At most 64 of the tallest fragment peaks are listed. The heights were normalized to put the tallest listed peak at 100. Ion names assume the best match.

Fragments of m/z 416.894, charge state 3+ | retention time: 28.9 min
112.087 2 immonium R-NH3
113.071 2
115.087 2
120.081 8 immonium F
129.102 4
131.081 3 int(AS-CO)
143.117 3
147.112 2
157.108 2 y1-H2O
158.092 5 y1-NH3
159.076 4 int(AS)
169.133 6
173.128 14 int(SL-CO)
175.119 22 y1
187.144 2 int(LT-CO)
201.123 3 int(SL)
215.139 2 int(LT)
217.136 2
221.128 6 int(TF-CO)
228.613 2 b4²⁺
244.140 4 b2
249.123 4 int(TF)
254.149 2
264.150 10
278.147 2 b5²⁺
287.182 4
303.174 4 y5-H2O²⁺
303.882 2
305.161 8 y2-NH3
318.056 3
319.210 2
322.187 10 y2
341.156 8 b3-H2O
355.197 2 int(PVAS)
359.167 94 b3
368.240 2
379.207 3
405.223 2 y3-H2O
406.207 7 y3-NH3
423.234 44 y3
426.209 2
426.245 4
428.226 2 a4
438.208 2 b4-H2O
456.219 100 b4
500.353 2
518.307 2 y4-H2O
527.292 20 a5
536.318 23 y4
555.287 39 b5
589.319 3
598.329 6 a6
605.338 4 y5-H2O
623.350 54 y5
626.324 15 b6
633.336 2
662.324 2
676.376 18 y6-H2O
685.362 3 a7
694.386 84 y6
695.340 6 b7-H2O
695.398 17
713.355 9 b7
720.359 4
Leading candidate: RSDPVASLTFR - 99%
Mods: none
Formula: C54H89N17O17
Calculated mass: 1247.6622 Da
Matched intensity: 88%
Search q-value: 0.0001
Source protein: Isoform 8 of Dysferlin (DYSF, O75923-8)
Residues: 20-30
Species: Homo sapiens
Neutral mass: 1247.660 Da

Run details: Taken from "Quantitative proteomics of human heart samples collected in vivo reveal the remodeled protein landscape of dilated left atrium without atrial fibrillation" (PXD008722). Species sampled: Homo sapiens. The sample: material: right atrium biopsy; clinical group: mitral valve regurgitation; fraction: 8. Digestion protease: trypsin. Tandem mass spectra were obtained on Q Exactive by means of HCD fragmentation.